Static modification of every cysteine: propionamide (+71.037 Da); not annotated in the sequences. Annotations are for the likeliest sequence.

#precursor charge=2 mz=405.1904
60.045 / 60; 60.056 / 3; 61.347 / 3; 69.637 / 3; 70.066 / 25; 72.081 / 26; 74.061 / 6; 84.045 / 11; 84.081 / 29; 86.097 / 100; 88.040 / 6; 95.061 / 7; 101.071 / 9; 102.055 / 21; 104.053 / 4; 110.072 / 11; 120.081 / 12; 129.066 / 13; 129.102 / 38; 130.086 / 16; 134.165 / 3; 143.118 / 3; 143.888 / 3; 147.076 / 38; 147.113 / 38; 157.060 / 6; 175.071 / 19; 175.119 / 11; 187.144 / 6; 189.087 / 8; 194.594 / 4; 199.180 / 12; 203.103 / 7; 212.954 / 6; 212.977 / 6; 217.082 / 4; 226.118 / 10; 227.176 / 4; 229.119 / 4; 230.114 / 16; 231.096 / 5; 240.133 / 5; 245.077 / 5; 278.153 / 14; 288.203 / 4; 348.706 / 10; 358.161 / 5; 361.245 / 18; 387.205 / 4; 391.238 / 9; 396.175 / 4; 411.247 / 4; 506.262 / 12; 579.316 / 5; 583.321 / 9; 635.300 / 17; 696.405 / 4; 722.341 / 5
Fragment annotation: 147.113: y1, 278.153: y2, 391.238: y3, 506.262: y4, 635.300: y5, 722.341: y6, 175.071: b2, 129.102: y1-H2O, 130.086: y1-NH3, 157.060: b2-H2O, 60.045: a1, 147.076: a2, 189.087: internal SE-CO, 217.082: internal SE, 229.119: internal DL, 245.077: internal ED, 358.161: internal EDL, 84.045: imm. E-H2O, 84.081: imm. K-NH3, 86.097: imm. L/I, 88.040: imm. D, 102.055: imm. E, 104.053: imm. M
Potential peptides:
* SSEDLMK: near certain, 99%
Calculated mass: 808.3637 Da
Matched intensity: 63%
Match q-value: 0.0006
Neutral mass: 808.366 Da
Order not fixed by the main ion series: none

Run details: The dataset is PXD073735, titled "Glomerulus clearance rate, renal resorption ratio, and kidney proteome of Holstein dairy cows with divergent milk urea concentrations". Material from Bos taurus was analysed. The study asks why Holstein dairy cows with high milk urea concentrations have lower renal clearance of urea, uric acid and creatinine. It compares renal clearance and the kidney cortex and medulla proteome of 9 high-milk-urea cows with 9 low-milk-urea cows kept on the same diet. Experimental condition: strain: German Holstein; material: kidney cortex and medulla; medium: total mixed ration, 15% crude protein. Digestion of the proteins employed trypsin. Spectra from Q Exactive HF.